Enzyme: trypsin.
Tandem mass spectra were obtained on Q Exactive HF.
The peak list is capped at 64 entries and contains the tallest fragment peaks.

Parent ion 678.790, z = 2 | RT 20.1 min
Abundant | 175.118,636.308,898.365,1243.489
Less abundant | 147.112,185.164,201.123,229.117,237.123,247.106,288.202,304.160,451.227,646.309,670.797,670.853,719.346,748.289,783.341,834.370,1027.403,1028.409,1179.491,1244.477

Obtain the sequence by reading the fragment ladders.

Converting the precursor at m/z 678.790 (2+) to neutral mass gives 1355.565 Da.

y series | from C-terminus | start H2O + H+ (19.018):
y1 175.118: +156.100 = R
y2 304.160: +129.042 = E
y3 451.227: +147.067 = F
y5 636.308: +185.081 = a mass that would fit A + N, or G + Q
y6 783.341: +147.033 = M(+15.99)
y7 898.365: +115.024 = possibly D
y8 1027.403: +129.038 = E
y10 1243.489: +216.086 = a mass that would fit C + L/I, or D + T, or E + S
Last y ion to MH+: 113.08 = L/I

Partial sequence: L[216.086 Da]E[115.024 Da]M(ox)[185.081 Da]FER. L = Leu or Ile.

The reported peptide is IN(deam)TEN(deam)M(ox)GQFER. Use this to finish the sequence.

216.086 Da is N(deam)T, whose residues add up to 216.075.
115.024 Da is N(deam), whose residues add up to 115.027.
185.081 Da is GQ, whose residues add up to 185.080.
Its calculated mass is 1355.566 Da, and the precursor gives 1355.565.

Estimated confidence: 0.99
Identified fragments: 175.118 = y1; 898.365 = y7; 1243.489 = y10; 636.308 = y5; 229.117 = b2; 834.370 = y7-CH4SO; 451.227 = y3; 201.123 = a2; 719.346 = y6-CH4SO; 1027.403 = y8; 1179.491 = y10-CH4SO; 783.341 = y6; 304.160 = y2